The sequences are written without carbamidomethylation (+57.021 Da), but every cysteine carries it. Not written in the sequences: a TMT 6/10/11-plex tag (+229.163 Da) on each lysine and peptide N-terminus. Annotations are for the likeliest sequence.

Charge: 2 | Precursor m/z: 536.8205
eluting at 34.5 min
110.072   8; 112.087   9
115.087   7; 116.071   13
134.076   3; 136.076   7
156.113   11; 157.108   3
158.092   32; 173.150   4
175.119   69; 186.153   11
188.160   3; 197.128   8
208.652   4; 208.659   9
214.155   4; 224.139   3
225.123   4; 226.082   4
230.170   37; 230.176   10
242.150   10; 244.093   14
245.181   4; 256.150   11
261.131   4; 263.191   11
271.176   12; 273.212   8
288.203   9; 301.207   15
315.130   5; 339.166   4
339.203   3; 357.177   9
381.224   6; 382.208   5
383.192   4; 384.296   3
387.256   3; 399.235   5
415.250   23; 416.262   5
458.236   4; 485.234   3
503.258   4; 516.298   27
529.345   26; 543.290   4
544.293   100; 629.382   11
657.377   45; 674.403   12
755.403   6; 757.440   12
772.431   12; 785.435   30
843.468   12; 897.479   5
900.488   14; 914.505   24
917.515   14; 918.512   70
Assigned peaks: y1 = 175.119, y2 = 288.203, y3 = 416.262, y4 = 529.345, y6 = 772.431, b1 = 301.207, b2 = 415.250, b3 = 544.293, b4 = 657.377, b5 = 785.435, y1-H2O = 157.108, y1-NH3 = 158.092, y2-NH3 = 271.176, y3-NH3 = 399.235, y6-NH3 = 755.403, a1 = 273.212, a2 = 387.256, a3 = 516.298, a4 = 629.382, a5 = 757.440, int LQ-CO = 214.155, int NE-H2O = 226.082, int LQ = 242.150, int NE = 244.093, int NEL-H2O = 339.166, int NEL = 357.177, int NELQ = 485.234, immonium R-NH3 = 112.087, cleaved tag = 230.170
Assignment: ANELQLR, high, 99%
Elemental formula: C43[13C]4H82N13[15N]O14 | Explained intensity: 63% | Cleavages seen: 6 of 6 | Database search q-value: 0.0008 | Taxon: Homo sapiens

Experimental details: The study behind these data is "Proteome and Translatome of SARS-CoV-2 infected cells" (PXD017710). This one is from Homo sapiens. The sample: run type: fraction series; material: cells; fraction: 3. The protein sample was treated with trypsin for digestion. Acquisition: HCD on Q Exactive HF.